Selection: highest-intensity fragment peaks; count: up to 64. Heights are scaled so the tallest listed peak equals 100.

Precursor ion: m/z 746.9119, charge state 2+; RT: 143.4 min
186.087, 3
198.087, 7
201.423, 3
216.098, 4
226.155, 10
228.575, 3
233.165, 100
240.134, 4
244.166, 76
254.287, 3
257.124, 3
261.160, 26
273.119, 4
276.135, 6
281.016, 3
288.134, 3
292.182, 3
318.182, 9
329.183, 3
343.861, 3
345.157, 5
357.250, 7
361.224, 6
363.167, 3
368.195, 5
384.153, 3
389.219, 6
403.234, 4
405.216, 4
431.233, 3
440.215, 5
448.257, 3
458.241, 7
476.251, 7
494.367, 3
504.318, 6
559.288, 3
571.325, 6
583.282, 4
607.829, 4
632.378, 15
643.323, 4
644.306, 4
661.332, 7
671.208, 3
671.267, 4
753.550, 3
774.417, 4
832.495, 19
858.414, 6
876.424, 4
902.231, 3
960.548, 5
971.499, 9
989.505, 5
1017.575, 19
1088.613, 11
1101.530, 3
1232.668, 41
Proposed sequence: FIGSAGQSLGAFIPK - 0.99
Mods: none; Formula: C70H109N17O19; Theoretical neutral mass: 1491.8086 Da; Mass error: +0.5 ppm; Share of listed intensity explained: 80%; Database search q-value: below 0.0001; Protein match: Glutamate synthase [NADPH] large chain (gltB, Q8KFC6); Protein positions: 1306-1320; Neutral mass: 1491.809 Da
Matched peaks:
186.087, 3 (int. GQ)
198.087, 7 (int. QS-H2O)
201.423, 3 (?)
216.098, 4 (int. QS)
226.155, 10 (y2-H2O)
228.575, 3 (?)
233.165, 100 (a2)
240.134, 4 (?)
244.166, 76 (y2)
254.287, 3 (?)
257.124, 3 (int. AGQ)
261.160, 26 (b2)
273.119, 4 (int. GQS)
276.135, 6 (int. GAF)
281.016, 3 (?)
288.134, 3 (?)
292.182, 3 (?)
318.182, 9 (b3)
329.183, 3 (int. QSL)
343.861, 3 (?)
345.157, 5 (?)
357.250, 7 (y3)
361.224, 6 (?)
363.167, 3 (?)
368.195, 5 (?)
384.153, 3 (?)
389.219, 6 (int. LGAF)
403.234, 4 (?)
405.216, 4 (b4)
431.233, 3 (?)
440.215, 5 (?)
448.257, 3 (a5)
458.241, 7 (b5-H2O)
476.251, 7 (b5)
494.367, 3 (?)
504.318, 6 (y4)
559.288, 3 (?)
571.325, 6 (?)
583.282, 4 (?)
607.829, 4 (y13-H2O 2+)
632.378, 15 (y6)
643.323, 4 (b7-H2O)
644.306, 4 (b7-NH3)
661.332, 7 (b7)
671.208, 3 (?)
671.267, 4 (?)
753.550, 3 (?)
774.417, 4 (?)
832.495, 19 (y8)
858.414, 6 (?)
876.424, 4 (?)
902.231, 3 (?)
960.548, 5 (y9)
971.499, 9 (b11-H2O)
989.505, 5 (b11)
1017.575, 19 (y10)
1088.613, 11 (y11)
1101.530, 3 (?)
1232.668, 41 (y13)

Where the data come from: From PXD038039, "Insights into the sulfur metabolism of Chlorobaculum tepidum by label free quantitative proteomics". Taxon: Chlorobaculum tepidum TLS. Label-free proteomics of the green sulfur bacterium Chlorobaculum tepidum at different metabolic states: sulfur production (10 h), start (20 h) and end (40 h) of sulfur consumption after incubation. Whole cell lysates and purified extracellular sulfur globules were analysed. Recorded for this sample: material: whole cell lysate; time: 40 hours post incubation. Proteolysis: trypsin. MS2 fragmentation method: HCD.